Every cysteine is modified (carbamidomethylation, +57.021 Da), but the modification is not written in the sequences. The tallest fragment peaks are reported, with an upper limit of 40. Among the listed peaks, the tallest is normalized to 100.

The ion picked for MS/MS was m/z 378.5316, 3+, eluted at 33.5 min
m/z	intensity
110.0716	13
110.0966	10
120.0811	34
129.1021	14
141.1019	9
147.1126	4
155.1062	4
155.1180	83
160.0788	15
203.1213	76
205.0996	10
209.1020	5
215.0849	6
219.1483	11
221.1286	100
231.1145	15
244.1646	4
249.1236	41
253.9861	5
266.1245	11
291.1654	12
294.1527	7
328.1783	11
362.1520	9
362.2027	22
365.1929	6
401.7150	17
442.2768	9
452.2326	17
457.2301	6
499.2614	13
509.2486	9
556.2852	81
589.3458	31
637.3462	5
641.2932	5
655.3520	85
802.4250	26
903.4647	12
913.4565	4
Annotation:
110.0716,Imm-H
120.0811,Imm-F
129.1021,y1-H2O
147.1126,y1
203.1213,a2
209.1020,internal HA
221.1286,internal TF-CO
231.1145,b2
249.1236,internal TF
266.1245,internal GHA
291.1654,y3
328.1783,y7²⁺
362.2027,y4
365.1929,internal VGHA
401.7150,y8²⁺
452.2326,y9²⁺
499.2614,y5
509.2486,y10-NH3²⁺
556.2852,y6
637.3462,y7-H2O
655.3520,y7
802.4250,y8
903.4647,y9
Leading candidate: VMTFVGHASGK
Reliability: 0.99
Molecular formula: C50H80N14O14S | Calculated monoisotopic mass: 1132.5699 Da | Mass error: +2.7 ppm | Intensity explained: 73% | Cleavages seen: 8 of 10 | Residues whose order the peaks leave open: V1-M2, S9-G10

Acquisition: In terms of species, the sample is from Homo sapiens. enzyme=trypsin. Method used for fragmentation: HCD.